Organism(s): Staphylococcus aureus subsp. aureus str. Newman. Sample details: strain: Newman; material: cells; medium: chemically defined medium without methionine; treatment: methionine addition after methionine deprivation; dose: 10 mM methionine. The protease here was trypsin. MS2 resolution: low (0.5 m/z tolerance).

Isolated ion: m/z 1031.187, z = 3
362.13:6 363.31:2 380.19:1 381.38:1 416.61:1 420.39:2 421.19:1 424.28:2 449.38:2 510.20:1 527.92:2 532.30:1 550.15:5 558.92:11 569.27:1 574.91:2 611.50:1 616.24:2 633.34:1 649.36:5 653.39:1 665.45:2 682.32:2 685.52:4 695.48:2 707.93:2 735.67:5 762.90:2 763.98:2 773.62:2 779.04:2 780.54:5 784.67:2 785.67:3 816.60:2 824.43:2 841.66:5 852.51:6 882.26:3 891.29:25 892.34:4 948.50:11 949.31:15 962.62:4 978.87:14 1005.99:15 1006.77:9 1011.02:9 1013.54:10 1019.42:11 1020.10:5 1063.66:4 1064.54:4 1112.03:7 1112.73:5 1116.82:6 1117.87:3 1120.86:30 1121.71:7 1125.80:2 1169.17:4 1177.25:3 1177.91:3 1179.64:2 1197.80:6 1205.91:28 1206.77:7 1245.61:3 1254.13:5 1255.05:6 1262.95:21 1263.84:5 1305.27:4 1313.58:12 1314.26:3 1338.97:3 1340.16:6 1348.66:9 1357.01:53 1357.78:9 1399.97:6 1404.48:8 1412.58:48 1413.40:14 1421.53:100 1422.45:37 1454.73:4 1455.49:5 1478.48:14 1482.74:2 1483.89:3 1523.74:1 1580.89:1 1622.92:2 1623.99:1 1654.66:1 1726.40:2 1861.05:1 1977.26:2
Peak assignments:
y(6)+ 780.54
y(9)+ 1116.82
y(9)++ 558.92
y(12)++ 735.67
y(14)++ 841.66
y(15)++ 891.29
y(17)++ 1005.99
y(19)++ 1120.86
y(20)++ 1177.25
y(21)++ 1205.91
y(22)++ 1262.95
y(23)++ 1313.58
y(24)++ 1357.01
y(25)++ 1421.53
b(8)+ 852.51
b(14)+ 1523.74
b(15)+ 1622.92
b(3)-H2O+ 362.13
a(8)+ 824.43
y(16)++ or b(9)-H2O+ 948.50
y(25)-H2O++ or y(25)-NH3++ 1412.58
b(3)-H2O+ iso1 363.31
y(9)+ iso1 1117.87
b(15)+ iso1 1623.99
First choice: HIESTNGINDDDVIVTHDAVR(+10)PFLTHR(+10) (confidence 0.99)
Modified residues: a heavy SILAC label on R21 and a heavy SILAC label on R27
Chemical formula: C120[13C]12H207N33[15N]8O44
Calculated mass: 3090.5386 Da
Protein: Ribitol-5-phosphate cytidylyltransferase 1 (tarI1, Q99WW8)
Protein positions: 94-120
Order not shown by the fragments: H1-I2, N9-D10, T16-D18, A19-R21, P22-R27